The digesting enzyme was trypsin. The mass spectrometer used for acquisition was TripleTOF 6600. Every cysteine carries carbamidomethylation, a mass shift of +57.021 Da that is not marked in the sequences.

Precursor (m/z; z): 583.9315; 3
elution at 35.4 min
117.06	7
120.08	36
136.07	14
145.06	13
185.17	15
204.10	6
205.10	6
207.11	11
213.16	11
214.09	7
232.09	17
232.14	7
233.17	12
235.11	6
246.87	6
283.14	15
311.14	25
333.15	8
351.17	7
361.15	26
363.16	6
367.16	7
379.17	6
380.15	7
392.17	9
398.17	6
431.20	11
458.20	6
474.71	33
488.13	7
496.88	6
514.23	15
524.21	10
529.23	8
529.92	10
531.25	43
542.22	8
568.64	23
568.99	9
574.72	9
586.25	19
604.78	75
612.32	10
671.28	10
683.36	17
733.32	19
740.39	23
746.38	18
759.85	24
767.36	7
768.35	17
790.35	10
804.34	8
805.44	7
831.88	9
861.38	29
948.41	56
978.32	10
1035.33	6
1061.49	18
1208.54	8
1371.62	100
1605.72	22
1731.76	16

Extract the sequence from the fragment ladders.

The precursor, m/z 583.9315 with charge state 3+, has neutral mass 1748.773 Da.

y ladder, read from the C-terminal end, beginning with water plus a proton (19.018):
y2 232.14: +213.12 = tentatively G + R, or N + V, order unknown
y3 392.17: +160.03 = C(+57.02)
y4 529.23: +137.06 = H
y5 586.25: +57.02 = G
y6 733.32: +147.07 = F
y(n) 861.38: +128.06 = tentatively Q, or A + G, order unknown
y(n) 948.41: +87.03 = S
y(n) 1061.49: +113.08 = L/I
y(n) 1208.54: +147.05 = F
y(n) 1371.62: +163.08 = Y
y(n) 1605.72: +234.10 = tentatively A + Y, or F + S, or H + P, order unknown
Final y -> MH+: 144.06 = tentatively G + S, order unknown

Series: b; read from: N-terminus; start: a proton (1.007):
b2 145.06: +144.05 = tentatively G + S, order unknown
b3 232.09: +87.03 = S
b4 379.17: +147.08 = F
b5 542.22: +163.05 = Y

These steps get as far as [144.05 Da]SFYFLS[128.06 Da]FGHC[213.12 Da], leaving the gaps open. L = Leu or Ile.

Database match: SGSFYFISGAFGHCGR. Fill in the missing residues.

- SG: calculated 144.053, observed 144.05
- GA: calculated 128.059, observed 128.06
- GR: calculated 213.123, observed 213.12
Whole peptide: calculated 1748.773 Da, measured 1748.773.

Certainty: 99%
Interpreted peaks: 1371.62 y12 | 604.78 y11^2 | 948.41 y9 | 531.25 y10^2 | 120.08 imm(F) | 474.71 y9^2 | 861.38 y8 | 361.15 b4-H2O | 311.14 internal-FY | 759.85 y13^2 | 1605.72 y14 | 733.32 y6 | 586.25 y5 | 1061.49 y10 | 232.09 b3 | 283.14 internal-FY-CO | 136.07 imm(Y) | 145.06 b2 | 431.20 y8^2 | 524.21 b5-H2O | 671.28 b6-H2O | 392.17 y3 | 831.88 y15^2 | 529.23 y4 | 333.15 internal-GAFG | 542.22 b5 | 1208.54 y11 | 232.14 y2 | 351.17 a4 | 367.16 y6^2 | 204.10 a3 | 363.16 internal-SGAF | 379.17 b4